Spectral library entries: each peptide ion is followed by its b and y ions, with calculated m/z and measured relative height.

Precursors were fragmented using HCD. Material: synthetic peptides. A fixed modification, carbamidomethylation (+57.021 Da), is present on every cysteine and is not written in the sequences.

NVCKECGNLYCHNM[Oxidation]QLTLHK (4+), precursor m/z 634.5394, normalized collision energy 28
147.1128;63 <y1>
214.1186;178 <b2>
284.1717;38 <y2>
374.1493;35 <b3>
481.6946;34 <b8 2+>
498.3035;47 <y4>
525.2587;30 <y12 3+>
563.2729;34 <y13 3+>
569.2953;44 <y9 2+>
649.3106;106 <y10 2+>
721.3362;82 <y17 3+>
730.8423;289 <y11 2+>
774.6797;1000 <y18 3+>
787.3843;108 <y12 2+>
807.7025;74 <y19 3+>
844.4058;69 <y13 2+>
872.9165;49 <y14 2+>
952.9318;41 <y15 2+>
962.3818;51 <b8>
1017.4531;52 <y16 2+>

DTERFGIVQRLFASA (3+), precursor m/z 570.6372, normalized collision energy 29
177.0870;394 <y2>
217.0819;28 <b2>
248.1241;52 <y3>
353.6614;26 <b6 2+>
395.1925;14 <y4>
410.2034;38 <b7 2+>
446.2560;20 <y8 2+>
459.7376;15 <b8 2+>
502.2256;15 <b4>
508.2766;4 <y5>
601.8174;122 <b10 2+>
649.2940;3 <b5>
658.3595;182 <b11 2+>
664.3777;44 <y6>
682.8935;11 <y12 2+>
706.3155;135 <b6>
731.8937;454 <b12 2+>
747.4148;80 <y13 2+>
767.4122;1000 <b13 2+>
792.4363;152 <y7>
797.9387;11 <y14 2+>
810.9283;486 <b14 2+>
819.3995;208 <b7>
891.5047;65 <y8>
918.4680;22 <b8>

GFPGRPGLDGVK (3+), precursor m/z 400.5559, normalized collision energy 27
147.1128;146 <y1>
205.0972;82 <b2>
246.1812;11 <y2>
303.2027;121 <y3>
418.2296;18 <y4>
449.7589;145 <y9 2+>
498.2853;1000 <y10 2+>
571.8195;21 <y11 2+>
612.3253;8 <b6>
685.3879;36 <y7>
898.5105;6 <y9>